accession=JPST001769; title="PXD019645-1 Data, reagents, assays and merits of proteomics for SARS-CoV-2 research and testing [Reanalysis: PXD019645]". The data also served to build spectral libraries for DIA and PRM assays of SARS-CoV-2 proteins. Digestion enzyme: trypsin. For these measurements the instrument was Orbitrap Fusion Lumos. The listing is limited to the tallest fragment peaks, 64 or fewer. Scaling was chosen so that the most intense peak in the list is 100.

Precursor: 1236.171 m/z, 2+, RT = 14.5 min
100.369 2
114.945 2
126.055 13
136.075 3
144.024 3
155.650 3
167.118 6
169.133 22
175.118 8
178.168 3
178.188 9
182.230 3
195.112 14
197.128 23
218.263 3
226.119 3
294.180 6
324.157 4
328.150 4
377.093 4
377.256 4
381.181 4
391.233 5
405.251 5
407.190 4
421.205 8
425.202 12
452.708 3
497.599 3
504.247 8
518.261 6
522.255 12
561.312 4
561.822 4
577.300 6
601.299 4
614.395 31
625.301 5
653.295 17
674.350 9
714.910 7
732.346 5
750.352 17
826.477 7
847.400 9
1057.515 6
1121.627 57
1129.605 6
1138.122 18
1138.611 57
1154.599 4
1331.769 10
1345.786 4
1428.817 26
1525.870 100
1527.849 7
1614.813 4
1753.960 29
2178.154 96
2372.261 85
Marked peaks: {"175.118": "y1", "614.395": "y5", "826.477": "y7", "1121.627": "y10", "1331.769": "y12", "1428.817": "y13", "714.910": "y13²⁺", "1525.870": "y14", "1753.960": "y16", "2178.154": "y20", "2372.261": "y22", "197.128": "b2", "294.180": "b3", "391.233": "b4", "1129.605": "y21-NH3²⁺", "169.133": "a2", "167.118": "internal PP-CO", "195.112": "internal PP", "324.157": "internal PPE", "328.150": "internal PET", "405.251": "internal PPPL", "421.205": "internal PPPE", "425.202": "internal PPET", "518.261": "internal PPPPE", "522.255": "internal PPPET", "653.295": "internal PPETPM"}
Sequence: VPPPPETPMPPPLPPTPDQVIVR
Chance of being right: 99%
Elemental formula: C115H183N27O31S
Intensity explained: 72%
Neutral mass: 2470.327 Da